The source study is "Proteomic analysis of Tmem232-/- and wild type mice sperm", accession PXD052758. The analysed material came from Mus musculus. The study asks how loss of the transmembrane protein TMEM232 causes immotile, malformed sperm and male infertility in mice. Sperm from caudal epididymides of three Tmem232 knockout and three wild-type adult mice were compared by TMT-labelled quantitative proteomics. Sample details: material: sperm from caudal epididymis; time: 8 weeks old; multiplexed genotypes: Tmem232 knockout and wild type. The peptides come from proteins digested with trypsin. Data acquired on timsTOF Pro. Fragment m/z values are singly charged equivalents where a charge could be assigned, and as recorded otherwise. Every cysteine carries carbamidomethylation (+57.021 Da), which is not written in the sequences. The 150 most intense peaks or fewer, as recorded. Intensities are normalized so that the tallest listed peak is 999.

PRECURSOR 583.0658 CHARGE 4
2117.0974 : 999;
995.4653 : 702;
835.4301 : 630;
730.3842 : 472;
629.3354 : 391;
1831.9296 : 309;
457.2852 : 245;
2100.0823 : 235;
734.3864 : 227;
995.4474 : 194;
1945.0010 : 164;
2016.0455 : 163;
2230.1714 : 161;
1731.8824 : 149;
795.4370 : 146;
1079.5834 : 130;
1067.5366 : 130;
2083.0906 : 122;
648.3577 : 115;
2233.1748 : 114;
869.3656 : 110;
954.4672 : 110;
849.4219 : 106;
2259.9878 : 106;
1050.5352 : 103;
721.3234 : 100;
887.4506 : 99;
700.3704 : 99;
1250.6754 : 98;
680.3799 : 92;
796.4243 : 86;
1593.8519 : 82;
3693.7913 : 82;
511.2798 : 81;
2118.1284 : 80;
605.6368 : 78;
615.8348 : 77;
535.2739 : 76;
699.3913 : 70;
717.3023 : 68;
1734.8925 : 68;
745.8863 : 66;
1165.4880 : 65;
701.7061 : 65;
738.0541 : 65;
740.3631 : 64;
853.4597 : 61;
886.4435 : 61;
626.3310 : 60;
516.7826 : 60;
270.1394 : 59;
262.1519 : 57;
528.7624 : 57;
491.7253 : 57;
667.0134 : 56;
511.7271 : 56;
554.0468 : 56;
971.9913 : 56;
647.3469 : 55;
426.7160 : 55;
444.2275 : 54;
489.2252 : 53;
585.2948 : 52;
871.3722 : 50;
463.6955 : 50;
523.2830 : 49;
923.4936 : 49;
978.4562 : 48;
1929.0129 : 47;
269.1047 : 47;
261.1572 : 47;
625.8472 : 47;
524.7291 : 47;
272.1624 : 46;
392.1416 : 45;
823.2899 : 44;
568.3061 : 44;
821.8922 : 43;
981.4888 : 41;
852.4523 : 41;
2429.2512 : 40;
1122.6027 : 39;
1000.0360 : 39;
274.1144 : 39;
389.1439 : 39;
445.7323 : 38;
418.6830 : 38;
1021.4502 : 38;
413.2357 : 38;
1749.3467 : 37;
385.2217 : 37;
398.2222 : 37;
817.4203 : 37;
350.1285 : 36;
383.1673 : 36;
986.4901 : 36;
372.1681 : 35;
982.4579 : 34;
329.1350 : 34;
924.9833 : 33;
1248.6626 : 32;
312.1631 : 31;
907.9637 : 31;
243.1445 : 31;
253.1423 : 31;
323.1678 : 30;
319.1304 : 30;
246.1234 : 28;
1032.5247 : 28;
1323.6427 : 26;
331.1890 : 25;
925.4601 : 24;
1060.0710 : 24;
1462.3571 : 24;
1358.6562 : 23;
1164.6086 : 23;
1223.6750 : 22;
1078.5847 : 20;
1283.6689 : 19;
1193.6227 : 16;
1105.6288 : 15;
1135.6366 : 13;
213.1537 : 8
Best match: VITALTHRPWSLSHTGDGKPR (99%)
Chemical formula: C103H165N33O29 | Theoretical neutral mass: 2328.2451 Da | Explained intensity: 32% | Bonds covered: 9 of 20 | Protein match: Glycerophosphodiester phosphodiesterase 1 (Gde1, Q9JL56) | Residues: 220-240 | Organism: Mus musculus | Order not shown by the fragments: T6-L12, S13-H14, G16-D17, G18-R21
Fragment matches:
457.2852,y4
629.3354,y6
730.3842,y7
954.4672,y9
1831.9296,y16
1945.0010,y17
2016.0455,y18
2117.0974,y19
2230.1714,y20
849.4219,y8-H2O
1050.5352,y10-NH3
1323.6427,y12-NH3
907.9637,y16-NH3++
2100.0823,y19-NH3
383.1673,int(SHTG)